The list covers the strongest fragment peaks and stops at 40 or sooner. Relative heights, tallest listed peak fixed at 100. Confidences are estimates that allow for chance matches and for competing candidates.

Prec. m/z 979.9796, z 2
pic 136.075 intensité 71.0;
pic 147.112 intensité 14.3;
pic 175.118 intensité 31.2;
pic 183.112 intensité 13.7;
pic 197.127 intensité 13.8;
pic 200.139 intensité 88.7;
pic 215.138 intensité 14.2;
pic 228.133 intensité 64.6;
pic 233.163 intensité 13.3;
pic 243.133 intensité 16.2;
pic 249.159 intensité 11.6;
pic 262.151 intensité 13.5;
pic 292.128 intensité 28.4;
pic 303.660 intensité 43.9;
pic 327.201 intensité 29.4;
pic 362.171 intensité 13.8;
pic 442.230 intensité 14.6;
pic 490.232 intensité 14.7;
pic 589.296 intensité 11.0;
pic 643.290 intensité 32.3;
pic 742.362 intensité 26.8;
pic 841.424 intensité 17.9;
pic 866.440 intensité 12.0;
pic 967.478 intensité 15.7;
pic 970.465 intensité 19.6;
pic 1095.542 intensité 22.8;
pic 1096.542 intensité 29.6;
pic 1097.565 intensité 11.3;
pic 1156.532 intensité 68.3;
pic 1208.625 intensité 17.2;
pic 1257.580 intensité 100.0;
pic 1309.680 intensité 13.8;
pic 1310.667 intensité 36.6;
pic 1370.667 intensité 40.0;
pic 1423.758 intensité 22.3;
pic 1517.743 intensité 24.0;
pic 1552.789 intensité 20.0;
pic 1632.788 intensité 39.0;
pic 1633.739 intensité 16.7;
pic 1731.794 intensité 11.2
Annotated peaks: none made
Match: unassigned
Precursor neutral mass: 1957.945 Da

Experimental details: Species listed for the study: Caenorhabditis elegans and Homo sapiens. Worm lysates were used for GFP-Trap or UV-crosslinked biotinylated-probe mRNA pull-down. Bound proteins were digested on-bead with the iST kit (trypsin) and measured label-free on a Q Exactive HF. The proteins had been digested by trypsin. The measurements used Q Exactive HF as the mass spectrometer and HCD for fragmentation.